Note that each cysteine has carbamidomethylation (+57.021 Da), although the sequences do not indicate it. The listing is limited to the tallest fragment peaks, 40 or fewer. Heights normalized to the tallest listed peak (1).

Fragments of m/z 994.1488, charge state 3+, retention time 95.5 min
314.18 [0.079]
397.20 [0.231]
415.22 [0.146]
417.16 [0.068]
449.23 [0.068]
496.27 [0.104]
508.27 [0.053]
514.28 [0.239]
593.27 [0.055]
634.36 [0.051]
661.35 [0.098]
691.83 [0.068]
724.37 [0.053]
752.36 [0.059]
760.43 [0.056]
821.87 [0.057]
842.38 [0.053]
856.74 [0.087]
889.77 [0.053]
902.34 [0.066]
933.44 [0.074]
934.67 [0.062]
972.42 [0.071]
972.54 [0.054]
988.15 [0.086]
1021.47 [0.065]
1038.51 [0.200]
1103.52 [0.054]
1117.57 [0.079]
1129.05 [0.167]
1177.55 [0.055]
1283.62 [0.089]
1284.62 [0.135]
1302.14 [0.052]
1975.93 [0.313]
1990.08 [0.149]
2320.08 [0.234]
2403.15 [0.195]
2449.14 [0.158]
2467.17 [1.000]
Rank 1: ALETVFDEVIM(ox)VDVLDSGDSAHLTLM(ox)K
Confidence: 60%
Precursor neutral mass: 2979.425 Da
Peaks accounted for: 397.20 = b4-H2O, 415.22 = b4, 496.27 = b5-H2O, 508.27 = y4, 514.28 = b5, 661.35 = b6, 889.77 = y24^3, 988.15 = p-H2O^3, 1038.51 = y19^2, 1117.57 = b10, 1283.62 = y23^2, 2320.08 = y21, 2403.15 = y22-CH4SO, 2449.14 = y22-H2O, 2467.17 = y22

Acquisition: The specimen is from Bos taurus. Sample details: strain: Holstein (donor dams); material: pooled embryos; setting: developed in vivo; time: 8-12 cell stage. The digesting enzyme was trypsin. Recorded on timsTOF Pro.